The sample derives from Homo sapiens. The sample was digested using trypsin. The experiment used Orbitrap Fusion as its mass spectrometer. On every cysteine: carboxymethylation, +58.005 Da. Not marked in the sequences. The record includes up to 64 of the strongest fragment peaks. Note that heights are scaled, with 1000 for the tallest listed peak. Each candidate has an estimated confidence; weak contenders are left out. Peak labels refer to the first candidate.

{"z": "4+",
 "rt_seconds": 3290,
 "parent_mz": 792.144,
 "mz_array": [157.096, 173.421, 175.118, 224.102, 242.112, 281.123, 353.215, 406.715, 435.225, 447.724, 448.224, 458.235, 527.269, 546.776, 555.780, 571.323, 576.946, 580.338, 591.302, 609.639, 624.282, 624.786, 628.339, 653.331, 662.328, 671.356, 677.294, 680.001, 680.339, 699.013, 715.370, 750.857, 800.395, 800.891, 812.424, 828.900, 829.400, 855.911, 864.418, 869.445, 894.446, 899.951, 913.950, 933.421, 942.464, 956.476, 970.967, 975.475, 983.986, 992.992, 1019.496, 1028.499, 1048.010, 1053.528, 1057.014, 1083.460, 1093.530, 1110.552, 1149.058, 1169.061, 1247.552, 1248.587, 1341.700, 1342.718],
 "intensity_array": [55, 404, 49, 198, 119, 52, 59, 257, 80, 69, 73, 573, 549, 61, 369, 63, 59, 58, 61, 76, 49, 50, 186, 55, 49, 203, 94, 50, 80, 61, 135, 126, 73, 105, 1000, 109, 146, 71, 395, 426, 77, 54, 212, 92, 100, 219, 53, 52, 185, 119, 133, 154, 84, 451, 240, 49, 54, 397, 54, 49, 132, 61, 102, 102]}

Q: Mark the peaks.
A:
157.10,int GV
175.12,y1+
224.10,b3-H2O+
242.11,b3+
281.12,b4-H2O+
353.22,int PGVV
406.72,y8++
435.23,y9++
458.24,y4+
527.27,y11++
546.78,y12-H2O++
555.78,y12++
571.32,y5+
591.30,y13++
624.28,b14++
624.79,b14++ 13C
628.34,y6+
715.37,y7+
750.86,b17++
800.40,b18++
800.89,b18++ 13C
812.42,y8+
828.90,b19++
829.40,b19++ 13C
855.91,b20-NH3++
864.42,b20++
869.45,y9+
913.95,b21++
942.46,b22++
956.48,y10+
975.48,y33+++
983.99,b23-H2O++
992.99,b23++
1019.50,b24-H2O++
1028.50,b24++
1048.01,b25-H2O++
1053.53,y11+
1057.01,b25++
1093.53,y12-NH3+
1110.55,y12+
1149.06,b27++
1169.06,b28-NH3++
1247.55,b14+

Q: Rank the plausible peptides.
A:
#1 GPSGPPGPDGNKGEPGVVGAVGTAGPSGPSGLPGER (prob. 0.99)

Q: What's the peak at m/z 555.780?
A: m/z 555.780 corresponds to y12++, i.e. the last 12 residues (GPSGPSGLPGER), charge 2+.